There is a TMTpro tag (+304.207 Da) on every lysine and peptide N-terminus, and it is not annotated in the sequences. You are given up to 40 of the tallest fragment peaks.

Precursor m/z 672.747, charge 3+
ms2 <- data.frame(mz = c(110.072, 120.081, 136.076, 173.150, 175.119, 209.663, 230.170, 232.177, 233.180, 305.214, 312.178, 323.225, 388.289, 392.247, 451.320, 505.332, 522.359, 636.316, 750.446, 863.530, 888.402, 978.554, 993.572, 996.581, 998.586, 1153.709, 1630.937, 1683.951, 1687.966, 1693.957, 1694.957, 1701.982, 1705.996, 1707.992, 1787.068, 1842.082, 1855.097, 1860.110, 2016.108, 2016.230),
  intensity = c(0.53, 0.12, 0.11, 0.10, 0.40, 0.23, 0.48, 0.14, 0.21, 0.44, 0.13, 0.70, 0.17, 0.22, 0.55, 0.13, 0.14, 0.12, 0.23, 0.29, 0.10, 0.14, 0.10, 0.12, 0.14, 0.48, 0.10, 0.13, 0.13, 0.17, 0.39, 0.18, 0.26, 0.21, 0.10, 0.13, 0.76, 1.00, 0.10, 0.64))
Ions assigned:
* 305.214 = cleaved tag
* 392.247 = b1
* 451.320 = y1
* 505.332 = b2
* 522.359 = y2
* 750.446 = y5
* 863.530 = y6
* 978.554 = y7
* 1153.709 = b5
* 2016.230 = p
Matches:
- SLTKDLGGNAK (near certain)
PTMs: only the fixed ones; Elemental formula: C70[13C]21H157N17[15N]6O26; Calculated monoisotopic mass: 2015.2197 Da; Cleavages seen: 7 of 10; From protein: Isocitrate dehydrogenase [NAD] subunit alpha, mitochondrial (IDH3A, P50213); Species: Homo sapiens; Neutral mass: 2015.219 Da

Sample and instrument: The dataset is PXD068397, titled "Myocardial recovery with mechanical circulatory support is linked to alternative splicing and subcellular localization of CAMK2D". Sample from Homo sapiens. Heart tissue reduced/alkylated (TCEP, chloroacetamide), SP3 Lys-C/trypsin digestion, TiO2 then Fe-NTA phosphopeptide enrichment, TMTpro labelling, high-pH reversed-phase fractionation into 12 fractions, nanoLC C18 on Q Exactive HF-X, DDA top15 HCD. Digestion enzyme: trypsin. The peptides were measured on Q Exactive HF-X. Charge deconvolution was applied to those fragments whose charge was readable.